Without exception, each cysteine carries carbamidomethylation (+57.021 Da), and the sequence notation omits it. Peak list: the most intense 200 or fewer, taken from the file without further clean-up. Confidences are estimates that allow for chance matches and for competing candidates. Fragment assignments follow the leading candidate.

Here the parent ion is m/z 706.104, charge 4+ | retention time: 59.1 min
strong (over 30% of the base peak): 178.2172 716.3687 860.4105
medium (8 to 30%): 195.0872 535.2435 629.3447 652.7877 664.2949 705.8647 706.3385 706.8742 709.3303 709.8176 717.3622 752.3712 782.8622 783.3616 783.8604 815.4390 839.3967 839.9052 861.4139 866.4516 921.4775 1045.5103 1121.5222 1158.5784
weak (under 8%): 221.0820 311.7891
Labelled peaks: y7 629.3447, y8 716.3687, y9 815.4390, b2 195.0872, b13++ 652.7877, b14++ 709.3303, b15++ 782.8622, b16++ 839.3967, b15++ isotope 783.3616, b15++ 2nd isotope 783.8604, b16++ isotope 839.9052
Sequences that fit:
- GHAGNPRDPTDEGIFISK(+114.04)VSPTGAAGR: good, 90%
Modified residues: a diglycine remnant of ubiquitin on K18
Molecular formula: C119H189N39O41
Theoretical neutral mass: 2820.3903 Da
Matched intensity: 38%
Backbone bonds with an ion: 8 of 26
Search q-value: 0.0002
Protein match: Protein scribble homolog (SCRIB, Q14160)
Protein positions: 1121-1147
Neutral mass: 2820.387 Da

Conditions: Source organism: Homo sapiens. Conditions of this sample: strain: HEK293T; material: cells; genotype: mysterin RING finger mutant (H4014N) overexpression; extract: K-ε-GG ubiquitin remnant peptide enrichment. Proteins were cut into peptides with trypsin. Acquisition: HCD on Orbitrap Fusion Lumos.